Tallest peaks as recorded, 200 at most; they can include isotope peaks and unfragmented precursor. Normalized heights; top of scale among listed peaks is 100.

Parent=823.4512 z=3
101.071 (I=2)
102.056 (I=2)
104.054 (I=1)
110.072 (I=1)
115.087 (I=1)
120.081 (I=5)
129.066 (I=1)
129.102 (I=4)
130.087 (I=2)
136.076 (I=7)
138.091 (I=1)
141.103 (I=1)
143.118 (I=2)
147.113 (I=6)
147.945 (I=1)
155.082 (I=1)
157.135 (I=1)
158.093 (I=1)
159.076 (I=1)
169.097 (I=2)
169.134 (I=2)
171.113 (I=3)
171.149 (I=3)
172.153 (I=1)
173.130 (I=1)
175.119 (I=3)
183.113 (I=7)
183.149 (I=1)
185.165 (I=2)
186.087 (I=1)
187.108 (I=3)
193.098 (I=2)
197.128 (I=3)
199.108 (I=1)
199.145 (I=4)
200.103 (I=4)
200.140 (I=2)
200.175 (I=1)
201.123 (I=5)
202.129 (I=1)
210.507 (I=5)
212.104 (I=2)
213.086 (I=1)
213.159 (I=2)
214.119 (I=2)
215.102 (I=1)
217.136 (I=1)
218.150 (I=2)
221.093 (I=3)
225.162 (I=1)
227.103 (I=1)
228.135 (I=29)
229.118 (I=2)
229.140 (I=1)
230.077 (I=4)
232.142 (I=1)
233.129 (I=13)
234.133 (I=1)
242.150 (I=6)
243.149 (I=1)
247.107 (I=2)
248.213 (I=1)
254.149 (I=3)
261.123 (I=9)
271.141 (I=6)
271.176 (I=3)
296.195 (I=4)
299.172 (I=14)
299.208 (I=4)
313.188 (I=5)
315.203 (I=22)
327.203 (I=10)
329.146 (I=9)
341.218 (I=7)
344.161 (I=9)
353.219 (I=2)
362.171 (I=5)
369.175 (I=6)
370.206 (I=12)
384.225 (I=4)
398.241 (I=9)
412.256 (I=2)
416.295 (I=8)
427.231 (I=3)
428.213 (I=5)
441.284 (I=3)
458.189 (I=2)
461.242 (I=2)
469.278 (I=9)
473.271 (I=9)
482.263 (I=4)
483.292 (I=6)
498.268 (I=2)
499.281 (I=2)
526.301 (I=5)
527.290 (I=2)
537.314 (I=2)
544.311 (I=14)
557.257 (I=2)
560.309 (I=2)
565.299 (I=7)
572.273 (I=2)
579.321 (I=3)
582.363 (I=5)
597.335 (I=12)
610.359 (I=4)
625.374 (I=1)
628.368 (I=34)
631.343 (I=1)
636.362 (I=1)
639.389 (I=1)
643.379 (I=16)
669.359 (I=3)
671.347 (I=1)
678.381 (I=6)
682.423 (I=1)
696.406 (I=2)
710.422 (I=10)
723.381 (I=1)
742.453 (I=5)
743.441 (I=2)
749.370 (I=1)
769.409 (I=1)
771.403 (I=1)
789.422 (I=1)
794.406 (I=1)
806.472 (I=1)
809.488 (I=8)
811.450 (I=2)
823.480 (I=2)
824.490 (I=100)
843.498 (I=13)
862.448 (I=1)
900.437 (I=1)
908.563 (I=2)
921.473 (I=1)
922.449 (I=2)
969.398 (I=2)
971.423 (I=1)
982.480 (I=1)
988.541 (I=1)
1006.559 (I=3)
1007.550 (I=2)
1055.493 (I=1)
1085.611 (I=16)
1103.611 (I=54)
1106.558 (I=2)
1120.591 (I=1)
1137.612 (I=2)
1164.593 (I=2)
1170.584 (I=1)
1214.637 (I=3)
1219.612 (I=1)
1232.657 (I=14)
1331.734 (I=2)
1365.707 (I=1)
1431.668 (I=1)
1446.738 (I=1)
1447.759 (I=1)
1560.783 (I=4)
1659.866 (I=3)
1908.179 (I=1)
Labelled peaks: 147.11: y1, 218.15: y2, 315.20: y3, 473.27: y5, 544.31: y6, 643.38: y7, 742.45: y8, 843.50: y9, 1006.56: y10, 1103.61: y11, 1232.66: y12, 1331.73: y13, 1446.74: y14, 1560.78: y15, 1659.87: y16, 129.07: b2, 228.14: b3, 327.20: b4, 398.24: b5, 469.28: b6, 526.30: b7, 597.34: b8, 710.42: b9, 809.49: b10, 908.56: b11, 129.10: y1-H2O, 130.09: y1-NH3, 201.12: y2-NH3, 527.29: y6-NH3, 625.37: y7-H2O, 313.19: y7-H2O 2+, 988.54: y10-H2O, 1085.61: y11-H2O, 1214.64: y12-H2O, 579.32: b8-H2O, 1120.59: b13-NH3, 101.07: a2, 200.14: a3, 299.21: a4, 441.28: a6, 682.42: a9, 141.10: internal PA-CO, 143.12: internal AV-CO, 159.08: internal GT, 169.10: internal PA, 171.11: internal AV, 171.15: internal VV-CO, 185.17: internal IV-CO, 187.11: internal DV-CO, 199.11: internal TP, 199.15: internal VV, 200.10: internal AAG, 213.16: internal IV, 214.12: internal VN, 215.10: internal DV, 227.10: internal EP, 229.12: internal VE, 230.08: internal ND, 233.13: internal PY-CO, 242.15: internal VAA, 261.12: internal PY, 271.14: internal AAGA, 299.17: internal VAAG, 329.15: internal VND, 341.22: internal AVVA, 344.16: internal PYT-H2O, 362.17: internal PYT, 428.21: internal VVND, 458.19: internal NDVE, 461.24: internal PYTV, 560.31: internal PYTVV, 631.34: internal PYTVVA, 102.06: immonium E, 136.08: immonium Y, 172.15: internal VV-CO isotope, 229.14: b3 isotope, 234.13: internal PY-CO isotope
Best candidate: GAVVAAGAIVVNDVEPYTVVAGTPAK
How sure: 0.99
Runners-up: none close
Chemical formula: C111H182N28O35 | Mass error: -0.2 ppm | Matched intensity: 59% | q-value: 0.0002 | Protein match: 2,3,4,5-tetrahydropyridine-2,6-dicarboxylate N-acetyltransferase (dapH, O34981) | Position in protein: 189-214 | Organism: Bacillus subtilis | Neutral mass: 2467.332 Da

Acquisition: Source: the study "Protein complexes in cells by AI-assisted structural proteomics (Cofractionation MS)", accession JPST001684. Species sampled: Bacillus subtilis subsp. subtilis str. 168. Experimental condition: strain: 168. Peptides were generated by digestion with trypsin. Source instrument: Q Exactive.